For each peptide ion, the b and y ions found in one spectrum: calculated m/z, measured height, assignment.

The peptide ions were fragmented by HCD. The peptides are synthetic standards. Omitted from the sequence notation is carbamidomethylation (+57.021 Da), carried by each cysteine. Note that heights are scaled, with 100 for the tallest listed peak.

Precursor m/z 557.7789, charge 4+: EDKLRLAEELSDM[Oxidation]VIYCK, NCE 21
147.113	3	y1
292.149	24	y4++
307.143	5	y2
341.683	4	y5++
415.201	18	y6++
467.240	5	b12+++
470.207	92	y3
472.714	8	y7++
516.252	60	b13+++
542.785	12	b9++
549.275	12	b14+++
583.291	100	y4
586.970	12	b15+++
599.327	12	b10++
642.843	12	b11++
682.359	41	y5
700.357	72	b12++
773.875	93	b13++
823.409	73	b14++
961.482	3	b16++

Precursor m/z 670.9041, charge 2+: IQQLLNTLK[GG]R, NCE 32
175.119	14	y1
242.150	59	b2
370.208	42	b3
417.257	12	y2
429.761	1	y6++
483.293	14	b4
486.303	1	y7++
530.341	13	y3
550.333	3	y8++
614.362	5	y9++
631.389	23	y4
745.432	72	y5
811.467	1	b7
858.516	85	y6
971.600	63	y7
1099.658	100	y8
1227.717	3	y9

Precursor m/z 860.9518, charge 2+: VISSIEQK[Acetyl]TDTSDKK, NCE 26
147.113	4	y1
213.160	22	b2
275.208	20	y2
300.192	9	b3
387.224	5	b4
477.267	6	y4
500.308	4	b5
578.314	20	y5
629.350	3	b6
667.844	5	y11++
693.341	11	y6
711.360	24	y12++
754.876	100	y13++
794.389	24	y7
811.418	20	y14++
927.515	4	b8
964.495	21	y8
1092.553	28	y9
1143.589	4	b10
1221.596	62	y10
1334.680	5	y11
1421.712	12	y12
1446.696	4	b13
1508.744	30	y13

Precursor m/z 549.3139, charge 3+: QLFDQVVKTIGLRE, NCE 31
148.060	14	y1
242.150	6	b2
408.751	29	y7++
417.246	4	y3
458.285	16	y8++
474.267	76	y4
504.245	6	b4
507.819	16	y9++
571.848	31	y10++
587.351	31	y5
629.362	67	y11++
688.399	67	y6
702.896	100	y12++
759.438	22	y13++
816.494	35	y7
915.562	20	y8

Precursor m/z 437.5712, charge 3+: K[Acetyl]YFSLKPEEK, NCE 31
147.113	14	y1
251.629	16	y4++
276.155	30	y2
315.676	3	y5++
334.176	33	b2
372.219	3	y6++
405.198	7	y3
415.735	18	y7++
481.245	18	b3
489.269	28	y8++
502.251	100	y4
568.277	7	b4
570.800	15	y9++
630.346	19	y5
681.361	2	b5
743.430	12	y6
830.462	28	y7
977.530	5	y8

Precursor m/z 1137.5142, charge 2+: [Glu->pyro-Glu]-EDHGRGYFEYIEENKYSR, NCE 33
175.119	15	y1
262.151	5	y2
364.125	7	b3
421.147	4	b4
425.214	5	y3
537.225	2	b9++
553.309	6	y4
577.248	9	b5
618.757	3	b10++
634.269	2	b6
667.352	16	y5
739.820	2	b12++
796.395	11	y6
804.342	2	b13++
925.437	6	y7
944.401	2	b8
955.955	4	y15++
1006.942	4	b16++
1024.485	100	y16++
1038.521	5	y8
1050.458	2	b17++
1073.443	9	b9
1201.585	9	y9
1236.507	3	b10
1330.627	4	y10
1349.591	4	b11
1477.696	4	y11
1478.634	8	b12
1607.676	3	b13
1640.759	1	y12
1697.781	6	y13
1721.719	1	b14

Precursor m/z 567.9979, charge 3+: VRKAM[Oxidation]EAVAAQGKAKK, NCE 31
147.113	37	y1
256.177	7	b2
275.208	8	y2
330.214	9	y6++
346.245	8	y3
365.732	16	y7++
401.251	29	y8++
401.716	75	b7++
450.785	15	y9++
451.250	70	b8++
486.768	49	b9++
522.287	25	b10++
531.361	39	y5
586.316	15	b11++
659.420	29	y6
678.874	14	b13++
714.393	27	b14++
723.909	7	y14++
730.457	72	y7
778.440	46	b15++
801.494	100	y8
900.562	35	y9
1043.567	10	b10

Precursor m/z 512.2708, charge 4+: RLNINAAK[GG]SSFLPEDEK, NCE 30
147.113	7	y1
270.192	2	b2
276.155	13	y2
309.142	24	y5++
341.703	5	b6++
365.685	2	y6++
384.235	17	b3
391.182	11	y3
497.319	16	b4
520.225	7	y4
541.807	2	b9++
611.362	17	b5
617.278	100	y5
647.320	3	y10++
658.857	6	b11++
682.399	14	b6
682.838	4	y11++
718.357	2	y12++
730.362	8	y6
753.437	30	b7
964.462	3	y8
995.574	4	b8
1051.494	4	y9

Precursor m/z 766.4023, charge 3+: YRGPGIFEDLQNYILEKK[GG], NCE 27
261.156	19	y1
316.192	1	y4++
320.172	7	b2
322.679	1	b6++
372.734	2	y5++
377.193	1	b3
389.251	34	y2
396.214	4	b7++
454.266	2	y6++
460.735	6	b8++
474.246	2	b4
511.287	5	y7++
518.248	31	b9++
518.293	20	y3
531.267	3	b5
574.790	21	b10++
575.317	10	y8++
631.377	100	y4
631.859	5	y9++
638.820	30	b11++
644.352	36	b6
689.372	2	y10++
695.841	43	b12++
744.461	92	y5
753.894	2	y11++
777.373	65	b13++
791.420	20	b7
827.428	5	y12++
833.915	16	b14++
890.457	6	b15++
907.525	43	y6
920.462	17	b8
954.978	4	b16++
989.518	3	y16++
1019.026	2	b17++
1021.568	64	y7
1035.489	60	b9
1148.573	35	b10
1149.626	24	y8
1262.710	2	y9
1276.632	20	b11
1377.737	3	y10
1390.675	9	b12
1506.780	2	y11
1553.738	4	b13
1666.822	1	b14

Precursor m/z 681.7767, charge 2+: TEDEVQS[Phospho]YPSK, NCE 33
147.113	59	y1
231.098	91	b2
234.145	18	y2
331.198	100	y3
346.124	57	b3
475.167	33	b4
494.261	31	y4
574.235	12	b5
661.259	13	y5
888.386	20	y7
1017.429	14	y8
1132.456	25	y9

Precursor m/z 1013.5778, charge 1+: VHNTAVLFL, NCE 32
237.135	67	b2
279.170	4	y2
351.178	37	b3
452.225	27	b4
523.262	95	b5
622.331	100	b6
735.415	38	b7
882.483	15	b8
914.509	4	y8

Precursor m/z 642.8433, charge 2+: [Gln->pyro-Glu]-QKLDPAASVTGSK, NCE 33
147.113	13	y1
234.145	7	y2
240.134	40	b2
291.166	8	y3
353.218	26	b3
392.214	17	y4
409.224	10	y9++
468.245	70	b4
491.282	7	y5
565.298	3	b5
578.314	18	y6
636.335	7	b6
649.352	19	y7
707.372	4	b7
720.389	10	y8
794.404	2	b8
817.441	100	y9
932.468	20	y10
1045.552	11	y11

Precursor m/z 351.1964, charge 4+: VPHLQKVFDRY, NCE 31
182.081	1	y1
300.642	3	y4++
338.182	22	y2
350.177	2	y5++
352.216	7	b6++
402.552	23	y9+++
414.224	6	y6++
434.903	16	y10+++
453.209	20	y3
478.253	2	y7++
534.795	10	y8++
600.278	100	y4
603.325	29	y9++
699.346	33	y5
827.441	14	y6
955.500	10	y7
1068.584	3	y8